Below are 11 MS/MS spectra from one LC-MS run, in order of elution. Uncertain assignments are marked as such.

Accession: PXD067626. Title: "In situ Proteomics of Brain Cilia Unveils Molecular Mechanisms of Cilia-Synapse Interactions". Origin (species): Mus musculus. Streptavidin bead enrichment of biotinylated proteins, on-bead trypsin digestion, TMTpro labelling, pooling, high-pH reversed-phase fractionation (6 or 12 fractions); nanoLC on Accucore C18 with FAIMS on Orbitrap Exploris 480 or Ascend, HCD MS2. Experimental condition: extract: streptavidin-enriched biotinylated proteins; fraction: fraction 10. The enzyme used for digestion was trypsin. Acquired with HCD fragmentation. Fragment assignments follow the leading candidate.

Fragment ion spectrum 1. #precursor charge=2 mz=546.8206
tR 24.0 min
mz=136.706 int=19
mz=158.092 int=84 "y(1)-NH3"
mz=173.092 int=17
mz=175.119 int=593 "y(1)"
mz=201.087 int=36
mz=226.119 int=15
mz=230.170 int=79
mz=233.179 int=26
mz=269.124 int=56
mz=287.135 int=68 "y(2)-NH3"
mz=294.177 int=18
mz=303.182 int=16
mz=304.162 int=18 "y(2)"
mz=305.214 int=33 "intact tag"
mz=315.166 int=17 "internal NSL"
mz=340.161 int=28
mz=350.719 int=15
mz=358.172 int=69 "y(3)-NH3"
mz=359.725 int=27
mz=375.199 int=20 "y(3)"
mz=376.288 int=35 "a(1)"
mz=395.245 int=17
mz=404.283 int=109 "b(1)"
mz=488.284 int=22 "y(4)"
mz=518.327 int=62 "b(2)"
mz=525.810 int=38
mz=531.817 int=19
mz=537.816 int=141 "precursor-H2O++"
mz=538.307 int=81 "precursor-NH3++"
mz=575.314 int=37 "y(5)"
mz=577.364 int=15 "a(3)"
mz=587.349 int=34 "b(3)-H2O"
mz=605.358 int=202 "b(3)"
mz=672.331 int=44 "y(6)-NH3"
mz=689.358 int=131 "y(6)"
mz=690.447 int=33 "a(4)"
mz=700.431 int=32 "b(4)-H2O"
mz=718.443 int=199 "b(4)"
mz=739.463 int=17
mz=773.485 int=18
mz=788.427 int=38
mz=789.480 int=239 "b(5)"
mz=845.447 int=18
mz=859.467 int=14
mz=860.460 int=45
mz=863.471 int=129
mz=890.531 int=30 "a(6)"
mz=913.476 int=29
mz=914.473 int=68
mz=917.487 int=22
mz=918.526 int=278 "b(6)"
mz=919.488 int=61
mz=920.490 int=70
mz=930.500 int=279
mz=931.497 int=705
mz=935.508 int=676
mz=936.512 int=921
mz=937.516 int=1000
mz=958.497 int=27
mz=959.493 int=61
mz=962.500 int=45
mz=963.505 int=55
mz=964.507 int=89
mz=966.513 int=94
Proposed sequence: [+304.2071]-VNSLAER
Estimated probability: 0.99
Alternative assignments: -

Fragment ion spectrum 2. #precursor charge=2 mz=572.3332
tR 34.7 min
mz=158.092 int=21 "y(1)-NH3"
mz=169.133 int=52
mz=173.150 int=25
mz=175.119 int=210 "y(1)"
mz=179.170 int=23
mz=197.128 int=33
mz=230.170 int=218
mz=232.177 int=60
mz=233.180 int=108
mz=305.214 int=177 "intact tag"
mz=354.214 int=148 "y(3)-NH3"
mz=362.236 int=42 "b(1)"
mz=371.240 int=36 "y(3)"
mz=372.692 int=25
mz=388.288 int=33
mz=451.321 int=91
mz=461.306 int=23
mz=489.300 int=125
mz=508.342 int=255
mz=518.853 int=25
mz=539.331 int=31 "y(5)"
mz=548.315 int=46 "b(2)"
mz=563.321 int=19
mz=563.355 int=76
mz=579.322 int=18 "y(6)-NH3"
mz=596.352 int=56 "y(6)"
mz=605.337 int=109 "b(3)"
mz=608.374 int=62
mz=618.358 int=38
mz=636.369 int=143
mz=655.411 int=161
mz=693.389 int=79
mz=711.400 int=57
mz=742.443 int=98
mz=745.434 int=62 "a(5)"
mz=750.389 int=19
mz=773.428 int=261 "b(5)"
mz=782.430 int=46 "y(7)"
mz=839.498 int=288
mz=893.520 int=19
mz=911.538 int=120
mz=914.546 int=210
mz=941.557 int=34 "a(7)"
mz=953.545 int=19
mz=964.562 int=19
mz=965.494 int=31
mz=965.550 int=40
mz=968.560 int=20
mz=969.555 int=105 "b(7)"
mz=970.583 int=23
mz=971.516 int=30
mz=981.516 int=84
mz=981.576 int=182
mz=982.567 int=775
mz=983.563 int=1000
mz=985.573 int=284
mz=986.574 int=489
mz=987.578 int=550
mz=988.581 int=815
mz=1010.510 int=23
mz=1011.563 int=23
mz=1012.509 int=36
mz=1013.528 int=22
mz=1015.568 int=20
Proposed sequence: [+304.2071]-GWGPAPVR
Estimated probability: 0.90
Alternative assignments: -

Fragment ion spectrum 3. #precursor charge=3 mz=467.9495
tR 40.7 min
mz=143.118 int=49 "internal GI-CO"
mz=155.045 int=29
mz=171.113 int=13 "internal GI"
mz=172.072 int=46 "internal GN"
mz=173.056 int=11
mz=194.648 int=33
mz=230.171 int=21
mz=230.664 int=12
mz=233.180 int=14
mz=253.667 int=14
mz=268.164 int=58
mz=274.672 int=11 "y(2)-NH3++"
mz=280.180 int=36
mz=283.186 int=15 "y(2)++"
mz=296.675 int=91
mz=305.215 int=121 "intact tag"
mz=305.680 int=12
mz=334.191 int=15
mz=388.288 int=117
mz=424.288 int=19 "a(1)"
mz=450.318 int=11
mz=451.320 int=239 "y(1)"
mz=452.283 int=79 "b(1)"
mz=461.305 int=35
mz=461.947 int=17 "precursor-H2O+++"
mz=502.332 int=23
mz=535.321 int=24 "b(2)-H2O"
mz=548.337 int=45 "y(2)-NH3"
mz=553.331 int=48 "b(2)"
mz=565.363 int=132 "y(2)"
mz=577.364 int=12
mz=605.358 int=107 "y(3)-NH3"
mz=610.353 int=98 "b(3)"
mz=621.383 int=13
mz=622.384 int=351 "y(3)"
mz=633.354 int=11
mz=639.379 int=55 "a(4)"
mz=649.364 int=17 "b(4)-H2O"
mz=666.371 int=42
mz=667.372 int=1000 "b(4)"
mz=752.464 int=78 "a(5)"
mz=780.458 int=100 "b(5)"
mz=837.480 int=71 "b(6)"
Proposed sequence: [+304.2071]-FTGGIGNK[+304.2071]
Estimated probability: 0.99
Alternative assignments: -

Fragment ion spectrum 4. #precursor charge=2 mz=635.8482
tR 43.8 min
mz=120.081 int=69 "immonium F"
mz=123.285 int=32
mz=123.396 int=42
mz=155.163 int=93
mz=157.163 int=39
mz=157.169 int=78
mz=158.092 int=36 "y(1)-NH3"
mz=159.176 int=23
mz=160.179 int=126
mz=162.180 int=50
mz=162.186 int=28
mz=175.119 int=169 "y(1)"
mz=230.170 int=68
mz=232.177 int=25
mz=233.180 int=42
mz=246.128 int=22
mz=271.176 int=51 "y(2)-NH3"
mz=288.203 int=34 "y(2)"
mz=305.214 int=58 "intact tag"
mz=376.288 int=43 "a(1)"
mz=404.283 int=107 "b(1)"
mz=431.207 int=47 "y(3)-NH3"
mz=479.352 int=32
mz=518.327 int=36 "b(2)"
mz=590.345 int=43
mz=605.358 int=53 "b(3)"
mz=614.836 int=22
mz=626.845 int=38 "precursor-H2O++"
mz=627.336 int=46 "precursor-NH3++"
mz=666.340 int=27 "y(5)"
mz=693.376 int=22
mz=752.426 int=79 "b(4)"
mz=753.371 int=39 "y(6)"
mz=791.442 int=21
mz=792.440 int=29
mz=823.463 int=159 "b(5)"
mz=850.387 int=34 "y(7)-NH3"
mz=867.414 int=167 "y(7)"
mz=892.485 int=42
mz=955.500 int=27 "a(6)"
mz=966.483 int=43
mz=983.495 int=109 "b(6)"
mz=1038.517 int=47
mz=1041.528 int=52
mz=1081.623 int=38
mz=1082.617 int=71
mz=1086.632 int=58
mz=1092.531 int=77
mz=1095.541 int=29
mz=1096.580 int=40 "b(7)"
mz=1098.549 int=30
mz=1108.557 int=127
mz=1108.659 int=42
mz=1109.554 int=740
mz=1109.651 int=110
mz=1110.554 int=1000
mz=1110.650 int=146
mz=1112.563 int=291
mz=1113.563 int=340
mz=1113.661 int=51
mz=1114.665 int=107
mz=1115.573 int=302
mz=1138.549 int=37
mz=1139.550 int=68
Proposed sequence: [+304.2071]-VNSFAC[+57.0215]LR
Estimated probability: 0.99
Alternative assignments: -

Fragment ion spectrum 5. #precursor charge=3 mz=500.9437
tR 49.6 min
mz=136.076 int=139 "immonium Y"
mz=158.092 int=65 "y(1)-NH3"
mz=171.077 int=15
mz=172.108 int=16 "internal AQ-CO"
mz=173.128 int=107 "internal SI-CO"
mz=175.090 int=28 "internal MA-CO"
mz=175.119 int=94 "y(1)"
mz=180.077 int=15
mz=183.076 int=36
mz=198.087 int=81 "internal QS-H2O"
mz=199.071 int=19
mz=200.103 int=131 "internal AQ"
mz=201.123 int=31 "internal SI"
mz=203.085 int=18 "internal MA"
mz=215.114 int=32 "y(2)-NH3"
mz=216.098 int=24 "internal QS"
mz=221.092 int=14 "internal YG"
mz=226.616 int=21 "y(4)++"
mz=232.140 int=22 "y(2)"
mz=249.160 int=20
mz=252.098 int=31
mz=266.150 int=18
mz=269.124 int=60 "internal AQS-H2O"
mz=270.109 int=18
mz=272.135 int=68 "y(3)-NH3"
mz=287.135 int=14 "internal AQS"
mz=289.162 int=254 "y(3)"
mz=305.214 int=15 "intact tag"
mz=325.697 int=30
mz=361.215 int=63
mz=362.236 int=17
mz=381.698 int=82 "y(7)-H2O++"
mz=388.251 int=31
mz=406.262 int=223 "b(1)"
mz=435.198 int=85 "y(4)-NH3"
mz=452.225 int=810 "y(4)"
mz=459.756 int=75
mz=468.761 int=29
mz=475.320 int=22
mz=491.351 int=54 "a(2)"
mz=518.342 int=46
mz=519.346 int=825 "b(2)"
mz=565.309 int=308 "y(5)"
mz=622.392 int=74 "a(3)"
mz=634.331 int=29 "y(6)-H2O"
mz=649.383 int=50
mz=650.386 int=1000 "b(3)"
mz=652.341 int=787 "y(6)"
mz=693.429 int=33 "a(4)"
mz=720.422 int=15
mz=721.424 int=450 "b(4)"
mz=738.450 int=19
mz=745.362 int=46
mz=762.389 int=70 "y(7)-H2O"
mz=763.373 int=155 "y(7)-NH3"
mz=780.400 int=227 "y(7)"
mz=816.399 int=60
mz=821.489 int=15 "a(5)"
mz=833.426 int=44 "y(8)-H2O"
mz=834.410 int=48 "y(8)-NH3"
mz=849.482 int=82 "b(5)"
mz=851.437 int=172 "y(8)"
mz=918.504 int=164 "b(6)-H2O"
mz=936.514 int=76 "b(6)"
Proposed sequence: [+304.2071]-TLMAQSIYGGR
Estimated probability: 0.99
Alternative assignments: -

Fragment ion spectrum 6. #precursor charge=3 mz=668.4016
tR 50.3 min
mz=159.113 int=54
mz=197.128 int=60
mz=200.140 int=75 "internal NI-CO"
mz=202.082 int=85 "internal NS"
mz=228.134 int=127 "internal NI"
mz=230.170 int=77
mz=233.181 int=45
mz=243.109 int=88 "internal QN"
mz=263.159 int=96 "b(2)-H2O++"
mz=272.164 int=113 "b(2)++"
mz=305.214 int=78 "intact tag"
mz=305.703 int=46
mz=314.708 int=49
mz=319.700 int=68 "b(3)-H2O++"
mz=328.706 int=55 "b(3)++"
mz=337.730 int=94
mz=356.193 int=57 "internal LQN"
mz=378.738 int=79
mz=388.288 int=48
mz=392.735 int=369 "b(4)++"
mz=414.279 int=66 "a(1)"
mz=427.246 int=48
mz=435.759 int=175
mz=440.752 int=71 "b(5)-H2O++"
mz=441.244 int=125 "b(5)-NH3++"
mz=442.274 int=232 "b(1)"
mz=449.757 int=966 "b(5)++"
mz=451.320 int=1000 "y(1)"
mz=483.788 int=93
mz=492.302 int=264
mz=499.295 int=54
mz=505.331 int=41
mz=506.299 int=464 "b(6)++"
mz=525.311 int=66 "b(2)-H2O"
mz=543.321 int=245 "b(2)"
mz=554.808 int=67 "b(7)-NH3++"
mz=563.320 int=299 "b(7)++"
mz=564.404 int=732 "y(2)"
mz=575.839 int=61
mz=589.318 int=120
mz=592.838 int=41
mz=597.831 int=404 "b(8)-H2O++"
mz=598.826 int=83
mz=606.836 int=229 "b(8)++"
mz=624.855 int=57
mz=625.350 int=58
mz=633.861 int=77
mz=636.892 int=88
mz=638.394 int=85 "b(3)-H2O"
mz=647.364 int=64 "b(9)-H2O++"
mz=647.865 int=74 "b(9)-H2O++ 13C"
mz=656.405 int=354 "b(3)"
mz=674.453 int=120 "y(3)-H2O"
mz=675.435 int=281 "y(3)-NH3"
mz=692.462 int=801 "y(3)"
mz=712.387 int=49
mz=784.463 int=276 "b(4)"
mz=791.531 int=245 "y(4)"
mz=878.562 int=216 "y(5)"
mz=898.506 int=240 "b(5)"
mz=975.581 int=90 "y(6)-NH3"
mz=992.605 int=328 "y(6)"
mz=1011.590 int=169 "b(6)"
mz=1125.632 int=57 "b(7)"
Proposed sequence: [+304.2071]-HTLQNINSVQLK[+304.2071]
Estimated probability: 0.99
Alternative assignments: -

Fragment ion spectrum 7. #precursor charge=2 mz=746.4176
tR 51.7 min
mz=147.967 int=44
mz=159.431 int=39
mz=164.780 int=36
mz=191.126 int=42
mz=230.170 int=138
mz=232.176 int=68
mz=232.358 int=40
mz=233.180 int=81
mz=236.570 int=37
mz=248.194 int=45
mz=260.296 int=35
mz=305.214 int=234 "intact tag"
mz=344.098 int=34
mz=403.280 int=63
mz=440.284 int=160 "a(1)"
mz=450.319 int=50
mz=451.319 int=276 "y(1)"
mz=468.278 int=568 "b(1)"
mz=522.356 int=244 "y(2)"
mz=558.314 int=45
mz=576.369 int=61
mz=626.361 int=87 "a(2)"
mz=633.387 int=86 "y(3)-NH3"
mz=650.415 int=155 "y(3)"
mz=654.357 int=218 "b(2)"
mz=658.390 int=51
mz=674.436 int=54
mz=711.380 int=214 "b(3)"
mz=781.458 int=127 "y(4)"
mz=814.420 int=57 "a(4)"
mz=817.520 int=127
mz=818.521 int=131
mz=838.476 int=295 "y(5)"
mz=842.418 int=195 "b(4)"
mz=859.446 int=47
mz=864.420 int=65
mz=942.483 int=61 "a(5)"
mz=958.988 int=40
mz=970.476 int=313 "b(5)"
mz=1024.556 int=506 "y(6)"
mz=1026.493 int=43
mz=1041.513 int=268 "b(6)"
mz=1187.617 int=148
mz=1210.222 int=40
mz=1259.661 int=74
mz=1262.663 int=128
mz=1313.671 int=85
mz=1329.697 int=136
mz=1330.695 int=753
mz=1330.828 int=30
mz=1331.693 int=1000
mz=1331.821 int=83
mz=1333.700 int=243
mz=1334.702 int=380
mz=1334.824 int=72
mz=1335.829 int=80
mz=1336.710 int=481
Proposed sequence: [+304.2071]-YWGMQAK[+304.2071]
Estimated probability: 0.99
Alternative assignments: -

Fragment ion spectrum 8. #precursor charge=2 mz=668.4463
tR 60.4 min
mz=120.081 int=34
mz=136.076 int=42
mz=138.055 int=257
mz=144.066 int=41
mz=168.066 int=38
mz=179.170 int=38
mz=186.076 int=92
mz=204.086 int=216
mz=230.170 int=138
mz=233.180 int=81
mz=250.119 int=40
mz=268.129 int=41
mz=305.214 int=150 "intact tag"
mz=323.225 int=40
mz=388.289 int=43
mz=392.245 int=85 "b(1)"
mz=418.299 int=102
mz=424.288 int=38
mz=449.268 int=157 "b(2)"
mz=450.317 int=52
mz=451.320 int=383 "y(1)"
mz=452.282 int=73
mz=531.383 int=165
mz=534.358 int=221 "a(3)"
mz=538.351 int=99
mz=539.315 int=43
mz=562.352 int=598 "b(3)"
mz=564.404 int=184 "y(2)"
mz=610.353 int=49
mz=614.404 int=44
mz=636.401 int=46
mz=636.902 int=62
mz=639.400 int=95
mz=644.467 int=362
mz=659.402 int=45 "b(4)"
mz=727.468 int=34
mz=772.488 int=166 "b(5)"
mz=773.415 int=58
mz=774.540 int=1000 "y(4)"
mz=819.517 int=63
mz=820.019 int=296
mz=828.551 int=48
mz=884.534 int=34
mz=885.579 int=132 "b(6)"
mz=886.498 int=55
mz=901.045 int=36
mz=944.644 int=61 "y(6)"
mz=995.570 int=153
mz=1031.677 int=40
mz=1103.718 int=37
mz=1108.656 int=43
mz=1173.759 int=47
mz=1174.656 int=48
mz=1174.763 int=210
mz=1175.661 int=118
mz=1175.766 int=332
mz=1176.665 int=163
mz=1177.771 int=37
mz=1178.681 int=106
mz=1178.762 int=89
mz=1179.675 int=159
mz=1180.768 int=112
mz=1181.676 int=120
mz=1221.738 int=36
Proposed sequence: [+304.2071]-SGIPIIK[+304.2071]
Estimated probability: 0.50
Alternative assignments: [+304.2071]-SGLPLIK[+304.2071] (prob. 0.50)

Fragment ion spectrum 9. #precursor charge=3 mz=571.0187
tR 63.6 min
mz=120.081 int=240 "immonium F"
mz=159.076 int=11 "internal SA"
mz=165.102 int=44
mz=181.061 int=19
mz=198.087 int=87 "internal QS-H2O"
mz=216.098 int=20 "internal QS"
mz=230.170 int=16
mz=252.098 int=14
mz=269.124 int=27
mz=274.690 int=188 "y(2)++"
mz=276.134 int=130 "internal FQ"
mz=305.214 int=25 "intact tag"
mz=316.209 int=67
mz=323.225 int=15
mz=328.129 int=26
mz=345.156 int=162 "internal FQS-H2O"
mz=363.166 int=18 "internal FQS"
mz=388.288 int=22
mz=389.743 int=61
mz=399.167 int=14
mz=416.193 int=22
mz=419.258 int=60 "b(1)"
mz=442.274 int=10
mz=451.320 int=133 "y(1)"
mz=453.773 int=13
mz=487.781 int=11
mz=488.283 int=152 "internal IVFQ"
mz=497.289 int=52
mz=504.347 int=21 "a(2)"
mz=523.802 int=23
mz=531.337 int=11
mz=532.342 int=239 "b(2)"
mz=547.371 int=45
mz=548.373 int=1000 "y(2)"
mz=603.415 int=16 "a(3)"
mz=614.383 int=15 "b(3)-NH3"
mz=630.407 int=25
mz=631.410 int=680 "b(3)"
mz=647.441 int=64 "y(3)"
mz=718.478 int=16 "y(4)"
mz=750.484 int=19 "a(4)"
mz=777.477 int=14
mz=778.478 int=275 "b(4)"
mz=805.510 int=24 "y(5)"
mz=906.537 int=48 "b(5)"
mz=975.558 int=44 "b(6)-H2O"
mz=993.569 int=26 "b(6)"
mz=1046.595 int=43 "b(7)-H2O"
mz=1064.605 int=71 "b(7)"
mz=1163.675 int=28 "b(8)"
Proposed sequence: [+304.2071]-NIVFQSAVPK[+304.2071]
Estimated probability: 0.99
Alternative assignments: -

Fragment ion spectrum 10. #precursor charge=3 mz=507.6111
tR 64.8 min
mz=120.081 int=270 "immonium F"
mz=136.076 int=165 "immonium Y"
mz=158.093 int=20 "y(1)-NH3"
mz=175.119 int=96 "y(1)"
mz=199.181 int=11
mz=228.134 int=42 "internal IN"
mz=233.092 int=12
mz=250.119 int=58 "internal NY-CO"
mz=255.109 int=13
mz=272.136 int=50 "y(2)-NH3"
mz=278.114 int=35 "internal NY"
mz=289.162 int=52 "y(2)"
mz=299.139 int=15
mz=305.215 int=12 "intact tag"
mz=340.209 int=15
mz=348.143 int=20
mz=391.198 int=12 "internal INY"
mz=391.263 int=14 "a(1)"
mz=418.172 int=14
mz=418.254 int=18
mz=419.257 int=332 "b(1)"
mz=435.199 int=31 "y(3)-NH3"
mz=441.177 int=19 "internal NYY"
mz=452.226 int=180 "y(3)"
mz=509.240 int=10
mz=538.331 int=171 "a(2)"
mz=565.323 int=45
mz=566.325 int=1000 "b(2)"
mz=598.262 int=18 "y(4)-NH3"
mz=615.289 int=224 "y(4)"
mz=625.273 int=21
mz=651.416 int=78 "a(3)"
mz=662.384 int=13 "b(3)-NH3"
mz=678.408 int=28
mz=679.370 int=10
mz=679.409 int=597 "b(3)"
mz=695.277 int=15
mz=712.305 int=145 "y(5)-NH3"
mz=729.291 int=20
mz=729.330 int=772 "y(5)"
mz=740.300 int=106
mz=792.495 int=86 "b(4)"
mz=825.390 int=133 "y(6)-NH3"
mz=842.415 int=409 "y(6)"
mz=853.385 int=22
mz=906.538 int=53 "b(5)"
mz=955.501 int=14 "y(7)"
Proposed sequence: [+304.2071]-NFLINYYNR
Estimated probability: 0.99
Alternative assignments: -

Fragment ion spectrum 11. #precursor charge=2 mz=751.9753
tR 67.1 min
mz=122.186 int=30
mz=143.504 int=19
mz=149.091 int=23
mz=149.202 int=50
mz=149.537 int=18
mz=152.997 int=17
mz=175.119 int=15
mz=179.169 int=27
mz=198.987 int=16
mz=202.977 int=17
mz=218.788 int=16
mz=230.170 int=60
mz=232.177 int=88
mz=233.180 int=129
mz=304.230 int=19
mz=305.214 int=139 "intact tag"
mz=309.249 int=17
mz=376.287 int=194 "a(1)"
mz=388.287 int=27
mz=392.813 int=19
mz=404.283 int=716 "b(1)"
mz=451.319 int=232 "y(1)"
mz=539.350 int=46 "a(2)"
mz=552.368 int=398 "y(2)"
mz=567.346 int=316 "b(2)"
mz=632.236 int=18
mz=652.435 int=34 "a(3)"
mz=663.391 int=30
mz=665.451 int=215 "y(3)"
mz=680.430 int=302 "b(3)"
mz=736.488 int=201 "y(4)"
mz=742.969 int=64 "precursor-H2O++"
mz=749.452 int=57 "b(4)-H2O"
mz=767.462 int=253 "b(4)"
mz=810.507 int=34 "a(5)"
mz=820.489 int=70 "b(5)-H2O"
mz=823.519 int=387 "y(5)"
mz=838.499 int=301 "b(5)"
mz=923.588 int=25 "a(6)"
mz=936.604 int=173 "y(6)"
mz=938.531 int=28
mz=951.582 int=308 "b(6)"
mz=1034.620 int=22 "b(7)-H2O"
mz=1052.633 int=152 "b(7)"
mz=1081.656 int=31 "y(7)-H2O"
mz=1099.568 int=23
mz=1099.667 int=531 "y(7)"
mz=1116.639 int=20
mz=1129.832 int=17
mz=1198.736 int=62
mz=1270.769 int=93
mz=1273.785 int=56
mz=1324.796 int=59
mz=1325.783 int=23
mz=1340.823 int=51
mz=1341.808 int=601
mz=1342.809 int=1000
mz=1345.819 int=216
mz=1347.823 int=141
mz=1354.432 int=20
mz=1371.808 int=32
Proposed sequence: [+304.2071]-VYLSAITK[+304.2071]
Estimated probability: 0.99
Alternative assignments: -